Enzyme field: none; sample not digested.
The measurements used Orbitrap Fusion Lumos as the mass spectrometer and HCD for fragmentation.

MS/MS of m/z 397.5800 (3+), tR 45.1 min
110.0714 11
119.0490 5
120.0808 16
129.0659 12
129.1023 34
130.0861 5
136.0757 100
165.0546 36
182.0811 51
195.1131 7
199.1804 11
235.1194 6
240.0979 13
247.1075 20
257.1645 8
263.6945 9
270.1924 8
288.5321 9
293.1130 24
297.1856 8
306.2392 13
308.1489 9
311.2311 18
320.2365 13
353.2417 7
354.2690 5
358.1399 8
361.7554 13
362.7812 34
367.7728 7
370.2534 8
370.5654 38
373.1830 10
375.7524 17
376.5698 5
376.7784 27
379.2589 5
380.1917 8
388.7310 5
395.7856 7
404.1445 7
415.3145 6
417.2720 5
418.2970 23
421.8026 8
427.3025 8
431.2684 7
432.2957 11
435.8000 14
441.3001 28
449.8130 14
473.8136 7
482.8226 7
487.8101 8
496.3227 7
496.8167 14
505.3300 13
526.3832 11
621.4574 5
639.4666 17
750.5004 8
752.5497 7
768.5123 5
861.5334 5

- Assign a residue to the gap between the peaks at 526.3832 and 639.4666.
  Peak-to-peak difference 113.0834; matches leucine or isoleucine (L/I), residue mass 113.0841.

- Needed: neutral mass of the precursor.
  The value is 1189.718 Da, the product of (m/z − 1.00728) and 3.

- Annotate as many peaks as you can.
  136.08 imm. Y, 182.08 y1, 263.69 b4(2+), 270.19 b2, 293.11 y2-NH3, 311.23 b5-H2O(2+), 320.24 b5(2+), 367.77 b6-H2O(2+), 376.78 b6(2+), 432.30 b7-H2O(2+), 441.30 b7(2+), 496.32 b8-H2O(2+), 496.82 b8-NH3(2+), 505.33 b8(2+), 526.38 b4, 621.46 b5-H2O, 639.47 b5, 752.55 b6

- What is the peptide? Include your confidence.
  RLKKLIEQY, confident, 99%

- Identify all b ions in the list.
  b2, b4, b5, b6, b7 and b8.

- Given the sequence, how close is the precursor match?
  Error in ppm: -0.1 (calculated m/z 397.5800).

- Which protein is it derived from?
  Alpha-taxilin (TXLNA, P40222), residues 308 to 316.